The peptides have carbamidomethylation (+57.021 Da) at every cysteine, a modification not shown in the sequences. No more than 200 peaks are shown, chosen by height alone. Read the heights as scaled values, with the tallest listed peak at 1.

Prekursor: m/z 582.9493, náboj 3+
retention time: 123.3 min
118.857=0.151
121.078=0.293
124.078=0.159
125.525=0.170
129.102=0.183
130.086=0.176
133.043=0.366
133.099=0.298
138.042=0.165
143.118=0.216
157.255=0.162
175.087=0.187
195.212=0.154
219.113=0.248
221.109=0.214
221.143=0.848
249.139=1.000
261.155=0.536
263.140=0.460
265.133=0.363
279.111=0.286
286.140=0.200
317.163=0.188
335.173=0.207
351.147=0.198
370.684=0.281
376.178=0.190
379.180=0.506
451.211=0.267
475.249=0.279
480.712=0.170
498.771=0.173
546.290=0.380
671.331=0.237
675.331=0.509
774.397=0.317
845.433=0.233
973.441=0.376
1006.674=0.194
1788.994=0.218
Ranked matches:
1) KAQDDICAAVEAVDGGK | 0.99
Elemental formula: C71H119N21O28S
Share of listed intensity explained: 37%
Protein: coproporphyrinogen oxidase (LOC112275085, A9RJD1)
Organism: Physcomitrium patens
Measured neutral mass: 1745.826 Da
Matched peaks: 261.16 [y3], 675.33 [y7], 546.29 [y6], 973.44 [b9], 133.04 [imm C(cam)], 265.13 [y6-NH3++], 774.40 [y8], 475.25 [y5], 671.33 [b6], 845.43 [y9], 286.14 [int AVD], 376.18 [y4], 129.10 [y1-H2O], 130.09 [y1-NH3]

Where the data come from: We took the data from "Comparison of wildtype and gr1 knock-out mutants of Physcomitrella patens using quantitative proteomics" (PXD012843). The sample analysed here came from Physcomitrium patens. Enzyme: trypsin. The measurements used Q Exactive as the mass spectrometer and HCD for fragmentation.